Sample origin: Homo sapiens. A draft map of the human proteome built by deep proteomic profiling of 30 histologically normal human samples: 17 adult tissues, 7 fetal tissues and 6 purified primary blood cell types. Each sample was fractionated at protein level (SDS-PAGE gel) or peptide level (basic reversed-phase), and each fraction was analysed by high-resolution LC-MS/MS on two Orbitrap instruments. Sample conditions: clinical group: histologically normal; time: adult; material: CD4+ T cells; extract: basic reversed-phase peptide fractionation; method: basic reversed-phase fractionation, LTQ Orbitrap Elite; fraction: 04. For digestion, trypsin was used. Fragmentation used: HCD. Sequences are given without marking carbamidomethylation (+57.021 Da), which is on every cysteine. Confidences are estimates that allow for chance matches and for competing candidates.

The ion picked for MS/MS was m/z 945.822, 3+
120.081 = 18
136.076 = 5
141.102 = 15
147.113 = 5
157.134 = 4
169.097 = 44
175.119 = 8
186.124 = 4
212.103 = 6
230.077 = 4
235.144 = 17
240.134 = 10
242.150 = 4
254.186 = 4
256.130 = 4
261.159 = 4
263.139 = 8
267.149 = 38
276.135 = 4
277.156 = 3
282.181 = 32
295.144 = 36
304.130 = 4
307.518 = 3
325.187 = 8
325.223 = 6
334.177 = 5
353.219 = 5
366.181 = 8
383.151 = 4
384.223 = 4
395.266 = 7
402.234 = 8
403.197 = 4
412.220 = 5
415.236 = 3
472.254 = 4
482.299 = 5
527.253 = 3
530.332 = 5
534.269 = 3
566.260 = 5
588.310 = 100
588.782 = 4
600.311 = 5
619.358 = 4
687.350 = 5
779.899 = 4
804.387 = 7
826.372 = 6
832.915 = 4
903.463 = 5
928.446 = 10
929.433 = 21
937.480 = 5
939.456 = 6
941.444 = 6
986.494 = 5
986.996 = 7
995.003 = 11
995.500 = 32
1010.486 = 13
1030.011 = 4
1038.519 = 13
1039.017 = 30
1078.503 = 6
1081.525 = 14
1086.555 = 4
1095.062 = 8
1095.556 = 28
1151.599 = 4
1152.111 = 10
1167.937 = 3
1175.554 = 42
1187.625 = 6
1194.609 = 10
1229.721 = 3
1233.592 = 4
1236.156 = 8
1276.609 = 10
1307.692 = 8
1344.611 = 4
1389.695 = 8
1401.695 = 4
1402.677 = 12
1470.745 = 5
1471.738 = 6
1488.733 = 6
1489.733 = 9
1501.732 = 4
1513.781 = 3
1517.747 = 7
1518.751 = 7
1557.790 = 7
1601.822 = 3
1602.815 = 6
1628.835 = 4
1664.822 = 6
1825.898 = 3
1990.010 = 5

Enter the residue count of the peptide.
A total of 25 residues.

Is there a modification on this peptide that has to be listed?
No, none.

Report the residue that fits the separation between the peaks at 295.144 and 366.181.
Gap of 71.037 observed, consistent with residue mass 71.037 for alanine (A).

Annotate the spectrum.
y1: 175.119
y5: 588.310
y7: 804.387
y8: 941.444
y9: 1078.503
y10: 1175.554
y11: 1276.609
y12: 1389.695
y13: 1517.747
y14: 1664.822
y14++: 832.915
y17++: 995.003
y18++: 1038.519
y19++: 1095.062
y20++: 1151.599
b2: 295.144
b3: 366.181
b5: 534.269
y16-H2O++: 937.480
y17-NH3++: 986.494
y18-NH3++: 1030.011
y19-NH3++: 1086.555
a2: 267.149
int. APA: 240.134
int. PAI: 282.181
int. PNL: 325.187
int. APAI: 353.219
int. PAIL: 395.266
int. LSPN: 412.220
int. PNLF: 472.254
int. PAILS: 482.299
int. PNLFQ: 600.311
immonium F: 120.081
y17-NH3++ isotope: 986.996
y18++ isotope: 1039.017
y13 isotope: 1518.751

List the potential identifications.
#1 FFAPAILSPNLFQLTPHHTDPQTSR: 99%

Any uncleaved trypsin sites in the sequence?
Zero.

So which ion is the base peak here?
The ion y5 gives the peak at m/z 588.310; it corresponds to the last 5 residues (PQTSR), charge 1+.